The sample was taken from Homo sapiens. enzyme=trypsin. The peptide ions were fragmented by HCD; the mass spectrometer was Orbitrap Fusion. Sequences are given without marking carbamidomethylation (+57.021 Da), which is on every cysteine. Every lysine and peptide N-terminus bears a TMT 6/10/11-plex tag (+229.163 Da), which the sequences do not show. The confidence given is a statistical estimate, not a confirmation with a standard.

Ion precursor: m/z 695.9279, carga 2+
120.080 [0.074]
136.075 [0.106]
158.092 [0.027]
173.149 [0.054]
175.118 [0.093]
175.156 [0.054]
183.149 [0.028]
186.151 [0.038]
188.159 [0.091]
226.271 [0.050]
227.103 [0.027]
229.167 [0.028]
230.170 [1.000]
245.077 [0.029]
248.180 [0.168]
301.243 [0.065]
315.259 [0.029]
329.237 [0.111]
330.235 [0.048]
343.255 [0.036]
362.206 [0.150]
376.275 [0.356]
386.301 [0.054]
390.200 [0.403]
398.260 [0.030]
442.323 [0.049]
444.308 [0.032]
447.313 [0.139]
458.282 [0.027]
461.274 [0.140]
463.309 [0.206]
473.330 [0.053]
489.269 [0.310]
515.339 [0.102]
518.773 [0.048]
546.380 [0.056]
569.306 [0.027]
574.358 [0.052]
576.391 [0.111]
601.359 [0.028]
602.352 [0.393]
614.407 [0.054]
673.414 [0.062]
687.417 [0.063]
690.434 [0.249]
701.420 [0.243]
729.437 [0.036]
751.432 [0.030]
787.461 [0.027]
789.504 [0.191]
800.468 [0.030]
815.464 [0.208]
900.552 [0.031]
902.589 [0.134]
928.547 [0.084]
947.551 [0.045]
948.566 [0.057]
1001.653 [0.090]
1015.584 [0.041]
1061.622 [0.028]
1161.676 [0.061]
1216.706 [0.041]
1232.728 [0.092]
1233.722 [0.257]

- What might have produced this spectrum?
  1. CVLVNLSK, 99%

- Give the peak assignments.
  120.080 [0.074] ?
136.075 [0.106] ?
158.092 [0.027] ?
173.149 [0.054] ?
175.118 [0.093] ?
175.156 [0.054] ?
183.149 [0.028] ?
186.151 [0.038] ?
188.159 [0.091] ?
226.271 [0.050] ?
227.103 [0.027] ?
229.167 [0.028] ?
230.170 [1.000] tag ion
245.077 [0.029] ?
248.180 [0.168] ?
301.243 [0.065] ?
315.259 [0.029] ?
329.237 [0.111] ?
330.235 [0.048] ?
343.255 [0.036] ?
362.206 [0.150] a1
376.275 [0.356] y1
386.301 [0.054] ?
390.200 [0.403] b1
398.260 [0.030] ?
442.323 [0.049] ?
444.308 [0.032] ?
447.313 [0.139] ?
458.282 [0.027] ?
461.274 [0.140] a2
463.309 [0.206] y2
473.330 [0.053] ?
489.269 [0.310] b2
515.339 [0.102] ?
518.773 [0.048] ?
546.380 [0.056] ?
569.306 [0.027] ?
574.358 [0.052] a3
576.391 [0.111] y3
601.359 [0.028] ?
602.352 [0.393] b3
614.407 [0.054] ?
673.414 [0.062] y4-NH3
687.417 [0.063] p-NH3^2+
690.434 [0.249] y4
701.420 [0.243] b4
729.437 [0.036] ?
751.432 [0.030] ?
787.461 [0.027] ?
789.504 [0.191] y5
800.468 [0.030] ?
815.464 [0.208] b5
900.552 [0.031] a6
902.589 [0.134] y6
928.547 [0.084] b6
947.551 [0.045] ?
948.566 [0.057] ?
1001.653 [0.090] y7
1015.584 [0.041] b7
1061.622 [0.028] ?
1161.676 [0.061] ?
1216.706 [0.041] ?
1232.728 [0.092] ?
1233.722 [0.257] ?

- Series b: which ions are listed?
  b1, b2, b3, b4, b5, b6 and b7.